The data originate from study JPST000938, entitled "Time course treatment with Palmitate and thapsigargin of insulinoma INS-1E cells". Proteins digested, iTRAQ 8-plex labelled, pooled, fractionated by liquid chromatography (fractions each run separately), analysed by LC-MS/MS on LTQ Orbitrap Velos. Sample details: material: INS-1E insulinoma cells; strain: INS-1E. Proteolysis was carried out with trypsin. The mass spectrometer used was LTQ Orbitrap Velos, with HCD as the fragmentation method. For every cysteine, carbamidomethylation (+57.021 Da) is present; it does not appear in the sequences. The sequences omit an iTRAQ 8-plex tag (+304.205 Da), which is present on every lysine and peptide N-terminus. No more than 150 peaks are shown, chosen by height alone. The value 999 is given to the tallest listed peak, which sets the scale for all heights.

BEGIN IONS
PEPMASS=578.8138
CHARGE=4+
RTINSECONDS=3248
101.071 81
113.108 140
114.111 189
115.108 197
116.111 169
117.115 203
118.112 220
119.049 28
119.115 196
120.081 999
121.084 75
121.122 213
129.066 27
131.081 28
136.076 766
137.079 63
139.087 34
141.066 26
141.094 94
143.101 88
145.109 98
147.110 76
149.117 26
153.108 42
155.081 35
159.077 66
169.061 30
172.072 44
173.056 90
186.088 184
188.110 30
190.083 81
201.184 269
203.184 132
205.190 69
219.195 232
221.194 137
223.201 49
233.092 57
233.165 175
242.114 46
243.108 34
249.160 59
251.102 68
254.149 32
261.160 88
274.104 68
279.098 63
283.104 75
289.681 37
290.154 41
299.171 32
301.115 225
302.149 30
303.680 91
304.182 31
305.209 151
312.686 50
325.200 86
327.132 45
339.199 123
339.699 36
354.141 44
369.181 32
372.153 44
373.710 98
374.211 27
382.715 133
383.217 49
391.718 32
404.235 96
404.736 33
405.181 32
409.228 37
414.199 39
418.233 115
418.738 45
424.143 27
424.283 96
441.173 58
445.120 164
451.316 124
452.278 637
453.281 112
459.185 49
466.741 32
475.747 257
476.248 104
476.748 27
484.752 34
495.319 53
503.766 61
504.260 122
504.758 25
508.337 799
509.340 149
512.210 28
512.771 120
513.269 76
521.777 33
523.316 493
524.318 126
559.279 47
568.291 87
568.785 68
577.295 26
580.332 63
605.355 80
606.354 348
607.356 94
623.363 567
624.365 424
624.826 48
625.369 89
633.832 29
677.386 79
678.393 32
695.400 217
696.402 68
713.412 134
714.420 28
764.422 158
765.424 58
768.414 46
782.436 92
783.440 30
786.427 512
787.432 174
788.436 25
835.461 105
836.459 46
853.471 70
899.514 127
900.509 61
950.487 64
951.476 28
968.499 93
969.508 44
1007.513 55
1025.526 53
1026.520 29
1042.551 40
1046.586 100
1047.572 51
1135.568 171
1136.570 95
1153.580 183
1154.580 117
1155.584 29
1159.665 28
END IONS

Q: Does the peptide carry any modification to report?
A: The answer is no.

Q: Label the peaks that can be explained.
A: 451.316: y1 +K, 508.337: y2 +G, 623.363: y3 +D, 786.427: y4 +Y, 899.514: y5 +I, 1046.586: y6 +F, 1159.665: y7 +I, 452.278: b1 +F, 523.316: b2 +A, 695.400: b4 +TA, 782.436: b5 +S, 853.471: b6 +A, 968.499: b7 +D, 1025.526: b8 +G, 1153.580: b9 +Q, 605.355: y3-H2O, 768.414: y4-H2O, 606.354: b3-H2O, 677.386: b4-H2O, 764.422: b5-H2O, 835.461: b6-H2O, 950.487: b7-H2O, 1007.513: b8-H2O, 1135.568: b9-H2O, 424.283: a1, 495.319: a2, 131.081: internal-AS-CO, 141.066: internal-AS-H2O, 159.077: internal-AS, 173.056: internal-DG, 186.088: internal-GQ, 233.165: internal-IF-CO, 251.102: internal-YD-CO, 261.160: internal-IF, 274.104: internal-SAD, 279.098: internal-YD, 299.171: internal-GQI, 301.115: internal-DGQ, 372.153: internal-ADGQ, 414.199: internal-DGQI, 101.071: Q immonium, 136.076: Y immonium, 305.209: whole tag, 113.108: reporter ion, 114.111: reporter ion, 115.108: reporter ion, 116.111: reporter ion, 117.115: reporter ion, 118.112: reporter ion, 119.115: reporter ion, 121.122: reporter ion, 137.079: Y immonium 13C, 453.281: b1 13C, 509.340: y2 13C, 524.318: b2 13C, 607.356: b3-H2O 13C, 624.365: y3 13C, 625.369: y3 13C2, 678.393: b4-H2O 13C, 696.402: b4 13C, 765.424: b5-H2O 13C, 783.440: b5 13C, 787.432: y4 13C, 788.436: y4 13C2, 836.459: b6-H2O 13C, 900.509: y5 13C, 951.476: b7-H2O 13C, 969.508: b7 13C, 1026.520: b8 13C, 1047.572: y6 13C, 1136.570: b9-H2O 13C, 1154.580: b9 13C, 1155.584: b9 13C2

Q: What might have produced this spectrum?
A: FATASADGQIFIYDGK (confidence 99%)